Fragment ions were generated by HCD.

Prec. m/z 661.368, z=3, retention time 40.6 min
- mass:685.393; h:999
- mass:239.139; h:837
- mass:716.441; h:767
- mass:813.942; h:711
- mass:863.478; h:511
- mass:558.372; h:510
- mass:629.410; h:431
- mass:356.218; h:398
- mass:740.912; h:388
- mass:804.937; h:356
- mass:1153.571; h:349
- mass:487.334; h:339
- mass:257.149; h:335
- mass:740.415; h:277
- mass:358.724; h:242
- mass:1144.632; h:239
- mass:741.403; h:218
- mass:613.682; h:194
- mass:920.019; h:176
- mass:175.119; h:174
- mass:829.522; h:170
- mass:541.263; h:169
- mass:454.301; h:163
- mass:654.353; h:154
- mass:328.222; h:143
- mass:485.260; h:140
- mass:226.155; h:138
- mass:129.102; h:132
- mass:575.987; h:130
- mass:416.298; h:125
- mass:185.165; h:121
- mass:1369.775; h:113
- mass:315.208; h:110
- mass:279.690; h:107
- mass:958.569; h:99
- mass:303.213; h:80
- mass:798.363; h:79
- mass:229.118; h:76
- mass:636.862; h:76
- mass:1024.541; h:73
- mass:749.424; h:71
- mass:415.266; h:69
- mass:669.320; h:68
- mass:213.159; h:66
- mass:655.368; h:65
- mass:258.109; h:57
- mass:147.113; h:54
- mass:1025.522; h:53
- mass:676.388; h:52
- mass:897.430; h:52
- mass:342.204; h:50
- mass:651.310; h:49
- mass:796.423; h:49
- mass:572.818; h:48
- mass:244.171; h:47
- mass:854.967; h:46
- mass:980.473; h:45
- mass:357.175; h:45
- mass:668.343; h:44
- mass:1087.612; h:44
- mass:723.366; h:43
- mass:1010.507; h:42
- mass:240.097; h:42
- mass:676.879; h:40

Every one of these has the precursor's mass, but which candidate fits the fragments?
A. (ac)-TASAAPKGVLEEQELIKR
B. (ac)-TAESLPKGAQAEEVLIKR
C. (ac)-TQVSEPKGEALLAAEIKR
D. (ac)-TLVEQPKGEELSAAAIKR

Candidate D: (ac)-TLVEQPKGEELSAAAIKR.

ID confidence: 99%
Interpreted peaks:
175.119	y1+
303.213	y2+
416.298	y3+
487.334	y4+
244.171	y4++
558.372	y5+
279.690	y5++
629.410	y6+
315.208	y6++
716.441	y7+
358.724	y7++
829.522	y8+
415.266	y8++
958.569	y9+
1087.612	y10+
1144.632	y11+
572.818	y11++
636.862	y12++
1369.775	y13+
685.393	y13++
749.424	y14++
813.942	y15++
863.478	y16++
575.987	y16+++
920.019	y17++
613.682	y17+++
257.149	b2+
356.218	b3+
485.260	b4+
1153.571	b10+
676.388	y13-H2O++
676.879	y13-NH3++
740.415	y14-H2O++
740.912	y14-NH3++
804.937	y15-H2O++
854.967	y16-NH3++
239.139	b2-H2O+
668.343	b12-H2O++
328.222	a3+
655.368	parent-H2O+++
185.165	int(LV-CO)
213.159	int(LV)
226.155	int(PK)
229.118	int(VE)
240.097	int(EQ-H2O)
258.109	int(EQ)
342.204	int(LVE)
357.175	int(VEQ)
541.263	int(PKGEE)